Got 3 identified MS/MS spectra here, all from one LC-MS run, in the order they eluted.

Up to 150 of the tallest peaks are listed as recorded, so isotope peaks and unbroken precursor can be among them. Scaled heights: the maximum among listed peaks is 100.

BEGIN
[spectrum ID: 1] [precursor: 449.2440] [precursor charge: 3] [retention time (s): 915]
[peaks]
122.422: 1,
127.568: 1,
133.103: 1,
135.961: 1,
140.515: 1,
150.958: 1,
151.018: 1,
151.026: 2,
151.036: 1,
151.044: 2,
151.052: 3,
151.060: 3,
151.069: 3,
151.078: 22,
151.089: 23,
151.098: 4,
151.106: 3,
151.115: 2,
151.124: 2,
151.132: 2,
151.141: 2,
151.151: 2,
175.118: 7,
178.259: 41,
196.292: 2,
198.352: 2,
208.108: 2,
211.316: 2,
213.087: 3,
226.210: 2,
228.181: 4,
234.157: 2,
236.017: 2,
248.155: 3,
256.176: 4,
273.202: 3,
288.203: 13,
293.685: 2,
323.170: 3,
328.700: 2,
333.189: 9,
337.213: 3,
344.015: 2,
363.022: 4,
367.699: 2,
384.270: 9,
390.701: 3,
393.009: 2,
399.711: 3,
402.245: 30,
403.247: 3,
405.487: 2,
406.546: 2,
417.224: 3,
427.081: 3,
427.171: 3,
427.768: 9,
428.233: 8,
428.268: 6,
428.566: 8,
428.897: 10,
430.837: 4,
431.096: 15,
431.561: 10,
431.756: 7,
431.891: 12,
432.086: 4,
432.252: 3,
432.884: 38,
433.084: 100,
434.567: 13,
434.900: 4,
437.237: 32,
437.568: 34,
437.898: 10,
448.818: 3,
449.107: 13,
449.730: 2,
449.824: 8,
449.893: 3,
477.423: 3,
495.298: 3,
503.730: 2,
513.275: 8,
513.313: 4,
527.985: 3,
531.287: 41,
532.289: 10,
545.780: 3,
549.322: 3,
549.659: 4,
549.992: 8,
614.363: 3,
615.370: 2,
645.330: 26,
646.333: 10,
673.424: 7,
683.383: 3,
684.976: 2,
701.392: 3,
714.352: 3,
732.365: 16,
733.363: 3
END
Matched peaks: 175.118 y1; 288.203 y2; 402.245 y3; 531.287 y4; 645.330 y5; 323.170 y5^2; 732.365 y6; 545.780 y9^2; 256.176 b2; 384.270 b3; 513.313 b4; 614.363 b5; 701.392 b6; 513.275 y4-18; 714.352 y6-18; 495.298 b4-18; 248.155 b4-18^2; 683.383 b6-18; 399.711 b7-17^2; 228.181 a2; 403.247 y3+i; 532.289 y4+i; 615.370 b5+i; 646.333 y5+i; 733.363 y6+i
Top hit: RVKETSNENLR, very strong
Monoisotopic mass: 1344.7110 Da
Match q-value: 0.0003
Taxon: Homo sapiens
Observed mass: 1344.710 Da

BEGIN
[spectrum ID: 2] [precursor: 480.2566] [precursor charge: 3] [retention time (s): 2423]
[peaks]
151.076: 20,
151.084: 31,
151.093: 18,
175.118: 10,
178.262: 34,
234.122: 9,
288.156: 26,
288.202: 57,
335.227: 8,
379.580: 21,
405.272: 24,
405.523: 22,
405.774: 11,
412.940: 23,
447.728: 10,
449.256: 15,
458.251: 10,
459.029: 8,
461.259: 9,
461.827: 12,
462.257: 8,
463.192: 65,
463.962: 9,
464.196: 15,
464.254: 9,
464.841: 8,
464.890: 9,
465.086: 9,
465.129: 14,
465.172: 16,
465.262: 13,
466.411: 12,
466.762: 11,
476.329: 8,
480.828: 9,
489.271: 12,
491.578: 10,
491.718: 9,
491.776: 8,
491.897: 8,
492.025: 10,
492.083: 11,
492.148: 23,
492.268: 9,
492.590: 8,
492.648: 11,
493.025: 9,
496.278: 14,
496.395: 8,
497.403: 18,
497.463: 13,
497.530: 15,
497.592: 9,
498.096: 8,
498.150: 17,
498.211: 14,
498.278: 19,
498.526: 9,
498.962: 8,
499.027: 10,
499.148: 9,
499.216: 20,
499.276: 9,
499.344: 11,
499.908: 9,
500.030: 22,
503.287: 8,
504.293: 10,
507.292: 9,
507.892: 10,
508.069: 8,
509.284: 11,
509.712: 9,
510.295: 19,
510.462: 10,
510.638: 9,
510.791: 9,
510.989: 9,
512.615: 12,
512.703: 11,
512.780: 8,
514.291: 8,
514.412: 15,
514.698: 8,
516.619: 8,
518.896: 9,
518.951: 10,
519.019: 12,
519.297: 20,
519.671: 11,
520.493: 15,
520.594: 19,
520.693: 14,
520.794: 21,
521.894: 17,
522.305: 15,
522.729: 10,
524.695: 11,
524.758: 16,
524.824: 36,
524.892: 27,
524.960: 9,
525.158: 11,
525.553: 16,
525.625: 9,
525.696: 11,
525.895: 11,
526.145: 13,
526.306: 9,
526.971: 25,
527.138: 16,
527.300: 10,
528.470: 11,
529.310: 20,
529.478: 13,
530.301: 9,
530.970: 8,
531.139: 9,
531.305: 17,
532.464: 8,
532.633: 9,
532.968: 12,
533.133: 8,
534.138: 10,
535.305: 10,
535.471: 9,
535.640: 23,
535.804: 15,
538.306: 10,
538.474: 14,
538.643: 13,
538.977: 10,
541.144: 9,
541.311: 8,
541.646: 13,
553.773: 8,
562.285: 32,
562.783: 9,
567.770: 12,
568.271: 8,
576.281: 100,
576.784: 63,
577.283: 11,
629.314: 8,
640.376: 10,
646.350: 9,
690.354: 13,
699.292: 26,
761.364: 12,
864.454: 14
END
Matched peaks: 175.118 y1; 288.202 y2; 864.454 y7; 288.156 b4^2; 447.728 b7^2; 576.281 b9^2; 629.314 b5-17; 567.770 b9-17^2; 568.271 b9-17^2+i; 576.784 b9^2+i; 577.283 b9^2+2i
Top hit: RFRDAFTQELR, strong
Monoisotopic mass: 1437.7477 Da
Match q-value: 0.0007
Taxon: Homo sapiens
Observed mass: 1437.748 Da

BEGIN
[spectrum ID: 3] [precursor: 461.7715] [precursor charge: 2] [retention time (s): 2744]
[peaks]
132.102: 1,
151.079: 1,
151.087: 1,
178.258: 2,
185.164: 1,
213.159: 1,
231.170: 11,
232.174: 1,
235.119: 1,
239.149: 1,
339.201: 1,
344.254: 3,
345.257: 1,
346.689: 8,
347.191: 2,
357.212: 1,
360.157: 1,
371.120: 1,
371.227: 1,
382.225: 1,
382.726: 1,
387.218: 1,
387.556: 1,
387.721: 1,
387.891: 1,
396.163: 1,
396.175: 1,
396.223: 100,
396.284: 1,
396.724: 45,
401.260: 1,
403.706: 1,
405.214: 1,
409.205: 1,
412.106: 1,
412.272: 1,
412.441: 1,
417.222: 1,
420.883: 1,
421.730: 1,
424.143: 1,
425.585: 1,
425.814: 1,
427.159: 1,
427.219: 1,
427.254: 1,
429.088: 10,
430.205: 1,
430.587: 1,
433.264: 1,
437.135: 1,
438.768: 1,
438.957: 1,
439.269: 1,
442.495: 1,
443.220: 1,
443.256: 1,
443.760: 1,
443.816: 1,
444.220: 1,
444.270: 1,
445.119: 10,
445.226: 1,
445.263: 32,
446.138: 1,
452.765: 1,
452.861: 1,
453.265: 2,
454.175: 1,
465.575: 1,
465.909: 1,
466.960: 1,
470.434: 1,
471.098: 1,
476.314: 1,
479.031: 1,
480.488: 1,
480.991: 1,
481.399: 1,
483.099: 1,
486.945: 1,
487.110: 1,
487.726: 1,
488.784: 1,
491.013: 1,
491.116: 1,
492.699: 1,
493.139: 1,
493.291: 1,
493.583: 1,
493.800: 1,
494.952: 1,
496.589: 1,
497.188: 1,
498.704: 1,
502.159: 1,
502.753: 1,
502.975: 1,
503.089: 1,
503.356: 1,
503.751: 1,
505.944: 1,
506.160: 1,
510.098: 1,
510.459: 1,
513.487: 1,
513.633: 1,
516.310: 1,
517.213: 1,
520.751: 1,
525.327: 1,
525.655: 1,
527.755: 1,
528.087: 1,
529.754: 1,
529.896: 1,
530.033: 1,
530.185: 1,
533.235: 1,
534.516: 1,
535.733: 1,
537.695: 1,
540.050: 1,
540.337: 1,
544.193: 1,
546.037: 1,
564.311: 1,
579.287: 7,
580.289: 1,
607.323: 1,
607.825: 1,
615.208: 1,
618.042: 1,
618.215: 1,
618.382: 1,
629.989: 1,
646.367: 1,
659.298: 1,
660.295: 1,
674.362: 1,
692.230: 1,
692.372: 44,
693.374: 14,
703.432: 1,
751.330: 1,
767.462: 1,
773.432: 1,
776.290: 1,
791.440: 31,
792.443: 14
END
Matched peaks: 132.102 y1; 231.170 y2; 344.254 y3; 235.119 b2; 579.287 b6; 692.372 b7; 346.689 b7^2; 791.440 b8; 396.223 b8^2; 213.159 y2-18; 767.462 y8-18; 674.362 b7-18; 773.432 b8-18; 387.218 b8-18^2; 452.765 precursor-18^2; 357.212 int SGVI; 232.174 y2+i; 345.257 y3+i; 347.191 b7^2+i; 387.721 b8-18^2+i; 396.724 b8^2+i; 580.289 b6+i; 693.374 b7+i; 792.443 b8+i
Top hit: HPTSGVIVL, strong
Monoisotopic mass: 921.5284 Da
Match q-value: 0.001
Taxon: Homo sapiens
Observed mass: 921.528 Da

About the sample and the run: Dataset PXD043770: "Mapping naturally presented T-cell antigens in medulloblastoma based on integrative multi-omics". Sample from Homo sapiens. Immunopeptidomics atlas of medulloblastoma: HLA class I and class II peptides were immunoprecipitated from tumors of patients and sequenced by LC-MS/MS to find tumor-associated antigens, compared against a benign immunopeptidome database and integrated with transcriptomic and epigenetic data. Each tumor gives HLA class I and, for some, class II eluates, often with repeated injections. Experimental condition: material: brain tumor tissue; clinical group: medulloblastoma; extract: HLA class I immunoprecipitation (W6/32). Proteolytic digestion was not part of the sample preparation. The mass spectrometer used was Orbitrap Fusion Lumos, with CID as the fragmentation method.